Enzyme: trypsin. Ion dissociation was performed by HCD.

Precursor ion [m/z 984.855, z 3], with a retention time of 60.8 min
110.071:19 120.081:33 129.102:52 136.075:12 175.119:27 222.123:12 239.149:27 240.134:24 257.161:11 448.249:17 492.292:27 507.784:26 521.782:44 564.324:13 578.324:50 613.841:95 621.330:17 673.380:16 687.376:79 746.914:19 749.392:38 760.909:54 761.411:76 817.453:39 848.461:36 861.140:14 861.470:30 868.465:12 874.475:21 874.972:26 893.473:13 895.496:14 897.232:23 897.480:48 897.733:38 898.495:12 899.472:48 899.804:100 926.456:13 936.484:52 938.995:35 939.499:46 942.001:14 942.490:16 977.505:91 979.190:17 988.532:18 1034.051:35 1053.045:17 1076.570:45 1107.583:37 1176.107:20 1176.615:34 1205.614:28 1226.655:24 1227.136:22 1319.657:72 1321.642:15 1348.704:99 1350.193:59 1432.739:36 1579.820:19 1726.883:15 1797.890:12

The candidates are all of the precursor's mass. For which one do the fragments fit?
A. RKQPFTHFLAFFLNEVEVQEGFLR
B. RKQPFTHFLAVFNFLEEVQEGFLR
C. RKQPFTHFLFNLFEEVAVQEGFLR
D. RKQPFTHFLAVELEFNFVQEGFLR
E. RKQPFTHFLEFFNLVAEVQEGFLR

RKQPFTHFLAFFLNEVEVQEGFLR, choice A.

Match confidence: 0.98
Peak identities: imm(H) at 110.071, imm(F) at 120.081, y1 at 175.119, int(KQ) at 257.161, b7++ at 448.249, y4 at 492.292, b8++ at 521.782, b9++ at 578.324, b10++ at 613.841, y5 at 621.330, b11++ at 687.376, y6 at 749.392, b12++ at 760.909, b12++ M+1 at 761.411, b13++ at 817.453, y7 at 848.461, b14++ at 874.475, b14++ M+1 at 874.972, b7 at 895.496, b15++ at 938.995, b15++ M+1 at 939.499, y8 at 977.505, b16++ at 988.532, b17++ at 1053.045, y9 at 1076.570, y10 at 1205.614, y11 at 1319.657, y12 at 1432.739, y13 at 1579.820, y14 at 1726.883